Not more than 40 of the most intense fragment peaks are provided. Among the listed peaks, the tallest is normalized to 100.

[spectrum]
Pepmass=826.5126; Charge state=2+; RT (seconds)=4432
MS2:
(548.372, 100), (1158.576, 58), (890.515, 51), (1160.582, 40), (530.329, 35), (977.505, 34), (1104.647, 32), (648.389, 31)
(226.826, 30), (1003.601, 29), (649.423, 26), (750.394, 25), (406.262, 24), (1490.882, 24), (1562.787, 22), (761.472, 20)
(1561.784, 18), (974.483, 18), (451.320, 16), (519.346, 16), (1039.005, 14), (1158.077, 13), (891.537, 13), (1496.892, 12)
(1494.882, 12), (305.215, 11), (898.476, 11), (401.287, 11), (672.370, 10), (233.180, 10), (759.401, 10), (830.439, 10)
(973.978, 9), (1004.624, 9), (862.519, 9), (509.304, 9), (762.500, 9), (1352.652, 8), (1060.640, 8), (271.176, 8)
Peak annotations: 451.320: y1 +K[TMTpro], 548.372: y2 +P, 649.423: y3 +T, 762.500: y4 +I, 1004.624: y6 +LE, 406.262: b1 +[TMTpro]-T, 519.346: b2 +I, 648.389: b3 +E, 761.472: b4 +L, 890.515: b5 +E, 1003.601: b6 +I, 1104.647: b7 +T, 862.519: a5, 305.215: intact tag
Ranking: {"[TMTpro]-TIELEITPK[TMTpro]": "99%"}
PTMs: a TMTpro tag on the N-terminus and a TMTpro tag on K9
Calculated mass: 1651.0053 Da
Mass error: +3.2 ppm
Matched intensity: 45%
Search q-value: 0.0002
Protein's organism: Bdellovibrio bacteriovorus
Observed mass: 1651.011 Da
Stretches of unproven order: none
Further peaks fit a co-eluting peptide: [TMTpro]-GFYSRPISATDFAGGDEIIR, charge 3, m/z 826.10; its peaks: 401.287: y3, 509.304: b2, 530.329: y4, 672.370: b3, 759.401: b4, 830.439: y8, 977.505: y9, 1561.784: y15

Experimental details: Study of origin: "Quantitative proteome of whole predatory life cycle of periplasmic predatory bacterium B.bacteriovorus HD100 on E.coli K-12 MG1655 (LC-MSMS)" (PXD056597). In terms of species, the sample is from Bdellovibrio bacteriovorus HD100. Proteolysis: trypsin. The mass spectrometer was Orbitrap Fusion Lumos.